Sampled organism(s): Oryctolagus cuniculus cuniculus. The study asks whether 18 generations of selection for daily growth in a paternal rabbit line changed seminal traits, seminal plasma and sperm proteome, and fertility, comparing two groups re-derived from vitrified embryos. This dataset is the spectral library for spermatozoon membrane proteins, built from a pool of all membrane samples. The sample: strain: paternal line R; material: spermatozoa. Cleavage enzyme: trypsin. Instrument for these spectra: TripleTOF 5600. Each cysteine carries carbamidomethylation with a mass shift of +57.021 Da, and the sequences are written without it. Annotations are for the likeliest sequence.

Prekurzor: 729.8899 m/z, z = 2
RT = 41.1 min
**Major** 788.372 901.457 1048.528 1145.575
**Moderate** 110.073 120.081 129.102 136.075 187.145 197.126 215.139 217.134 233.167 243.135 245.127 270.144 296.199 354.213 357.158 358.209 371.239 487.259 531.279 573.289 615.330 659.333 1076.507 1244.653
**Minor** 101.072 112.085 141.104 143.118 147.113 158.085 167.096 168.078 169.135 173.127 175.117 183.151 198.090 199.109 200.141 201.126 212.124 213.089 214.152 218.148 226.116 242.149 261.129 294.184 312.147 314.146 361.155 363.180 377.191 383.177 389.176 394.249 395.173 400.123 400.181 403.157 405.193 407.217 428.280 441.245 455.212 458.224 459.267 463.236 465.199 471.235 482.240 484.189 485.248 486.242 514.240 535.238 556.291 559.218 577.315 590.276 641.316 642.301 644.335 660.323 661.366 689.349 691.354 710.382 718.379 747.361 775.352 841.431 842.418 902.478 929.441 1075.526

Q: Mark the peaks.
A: y1 at 175.117 | y3 at 371.239 | y4 at 531.279 | y5 at 659.333 | y6 at 788.372 | y7 at 901.457 | y8 at 1048.528 | y9 at 1145.575 | y9^2+ at 573.289 | y10 at 1244.653 | b2 at 215.139 | y3-NH3 at 354.213 | y4-NH3 at 514.240 | y5-NH3 at 642.301 | b2-H2O at 197.126 | b3-H2O at 296.199 | a2 at 187.145 | internal-PF-CO at 217.134 | internal-LE at 243.135 | internal-PF at 245.127 | internal-CPV at 357.158 | internal-PFLE at 487.259 | imm(Q) at 101.072 | imm(F) at 120.081

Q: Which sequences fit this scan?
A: ITVPFLEQCPVR - 99%